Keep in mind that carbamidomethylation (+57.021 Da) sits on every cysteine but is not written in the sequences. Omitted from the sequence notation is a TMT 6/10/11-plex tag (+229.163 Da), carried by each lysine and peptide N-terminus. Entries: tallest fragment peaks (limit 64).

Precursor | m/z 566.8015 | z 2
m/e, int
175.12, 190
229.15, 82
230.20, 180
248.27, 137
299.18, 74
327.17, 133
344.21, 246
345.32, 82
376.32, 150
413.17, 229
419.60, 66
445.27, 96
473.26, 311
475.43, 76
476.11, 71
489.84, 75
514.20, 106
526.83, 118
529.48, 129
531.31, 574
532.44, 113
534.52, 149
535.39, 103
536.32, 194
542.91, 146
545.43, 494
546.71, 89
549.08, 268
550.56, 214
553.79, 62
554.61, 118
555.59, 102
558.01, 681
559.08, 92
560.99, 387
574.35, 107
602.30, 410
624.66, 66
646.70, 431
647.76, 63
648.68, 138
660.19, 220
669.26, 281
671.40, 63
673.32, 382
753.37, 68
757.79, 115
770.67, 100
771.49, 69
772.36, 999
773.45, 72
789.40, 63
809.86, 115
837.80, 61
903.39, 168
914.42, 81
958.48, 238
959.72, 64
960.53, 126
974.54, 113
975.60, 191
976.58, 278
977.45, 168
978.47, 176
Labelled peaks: y1 (175.12), b1 (344.21), a2 (445.27), b2 (473.26), y4 (531.31), b3 (602.30), y6-NH3 (772.36), y6 (789.40), b6 (958.48)
Assignment: NEEAVWR
Estimated confidence: 0.98
Also possible: none close
Modified residues: only the fixed ones
Formula: C47[13C]4H78N13[15N]O15
Calculated monoisotopic mass: 1131.5876 Da
Precursor error: +0.8 ppm
Share of listed intensity explained: 27%
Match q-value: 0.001
From protein: Histone-lysine N-methyltransferase SETD3 (PAPYR_3915, A0ABQ8UM27)
Residues: 427-433
Observed mass: 1131.588 Da
Residues whose order the peaks leave open: A4-W6

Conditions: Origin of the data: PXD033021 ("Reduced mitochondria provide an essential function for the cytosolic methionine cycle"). Taxon: Paratrimastix pyriformis. Sample details: material: cells; tmt channels: differential centrifugation subcellular fractions (LOPIT). Peptides were generated by digestion with trypsin. MS/MS on Orbitrap Fusion, fragmentation by CID.